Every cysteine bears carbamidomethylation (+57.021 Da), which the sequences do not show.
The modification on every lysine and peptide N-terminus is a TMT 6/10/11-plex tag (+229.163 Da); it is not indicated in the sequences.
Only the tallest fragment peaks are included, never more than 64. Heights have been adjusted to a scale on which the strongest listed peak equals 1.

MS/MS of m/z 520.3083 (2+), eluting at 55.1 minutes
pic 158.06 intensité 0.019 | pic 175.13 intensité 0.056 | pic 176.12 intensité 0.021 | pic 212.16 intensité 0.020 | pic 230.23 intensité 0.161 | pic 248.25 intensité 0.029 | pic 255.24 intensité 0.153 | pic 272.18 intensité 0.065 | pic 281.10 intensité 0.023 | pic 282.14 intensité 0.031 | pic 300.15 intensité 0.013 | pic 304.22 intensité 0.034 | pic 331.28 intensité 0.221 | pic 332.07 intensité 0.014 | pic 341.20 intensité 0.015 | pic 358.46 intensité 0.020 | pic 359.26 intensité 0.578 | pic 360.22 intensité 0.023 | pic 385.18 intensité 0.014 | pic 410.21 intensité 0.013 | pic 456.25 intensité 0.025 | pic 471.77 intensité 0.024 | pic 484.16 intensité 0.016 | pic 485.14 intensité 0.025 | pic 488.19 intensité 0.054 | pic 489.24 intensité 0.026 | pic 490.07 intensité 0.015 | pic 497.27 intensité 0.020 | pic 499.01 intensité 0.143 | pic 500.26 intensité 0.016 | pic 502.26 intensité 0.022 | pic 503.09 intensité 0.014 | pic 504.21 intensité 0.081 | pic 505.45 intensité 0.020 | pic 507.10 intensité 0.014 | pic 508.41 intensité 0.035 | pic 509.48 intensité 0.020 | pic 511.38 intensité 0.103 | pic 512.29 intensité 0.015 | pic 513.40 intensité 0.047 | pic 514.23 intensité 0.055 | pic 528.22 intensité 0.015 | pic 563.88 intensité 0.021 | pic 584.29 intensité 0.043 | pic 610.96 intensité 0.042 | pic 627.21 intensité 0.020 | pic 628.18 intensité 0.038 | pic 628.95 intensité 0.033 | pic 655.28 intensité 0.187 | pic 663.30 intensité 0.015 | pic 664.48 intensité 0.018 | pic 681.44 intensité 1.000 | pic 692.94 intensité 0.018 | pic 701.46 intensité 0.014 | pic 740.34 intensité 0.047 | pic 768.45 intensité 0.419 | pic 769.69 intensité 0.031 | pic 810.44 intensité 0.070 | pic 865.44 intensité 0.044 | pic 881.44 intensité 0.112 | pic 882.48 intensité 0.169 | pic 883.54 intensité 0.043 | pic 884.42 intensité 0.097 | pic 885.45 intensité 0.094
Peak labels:
175.13  y1
272.18  y2
513.40  y5
681.44  y7
359.26  b1
655.28  b5
768.45  b6
865.44  b7
255.24  y2-17
331.28  a1
511.38  p-18^2+
360.22  b1 iso1
Putative peptide: EPAGALPR
How sure: very high
Runners-up: -
Chemical formula: C43[13C]4H79N12[15N]O13
Taxon: Paratrimastix pyriformis
Neutral mass: 1038.602 Da
Order not shown by the fragments: P2-A3, G4-A5

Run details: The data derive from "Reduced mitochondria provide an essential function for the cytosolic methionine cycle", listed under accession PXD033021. Taxon: Paratrimastix pyriformis. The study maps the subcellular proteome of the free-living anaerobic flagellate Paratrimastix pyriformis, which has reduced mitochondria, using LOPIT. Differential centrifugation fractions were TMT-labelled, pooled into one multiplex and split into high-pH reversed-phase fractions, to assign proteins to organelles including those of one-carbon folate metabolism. The sample: material: cells; tmt channels: differential centrifugation subcellular fractions (LOPIT). For digestion, trypsin was used. Spectra were recorded on Orbitrap Fusion using CID fragmentation. The fragment scans are low resolution (about ±0.5 m/z).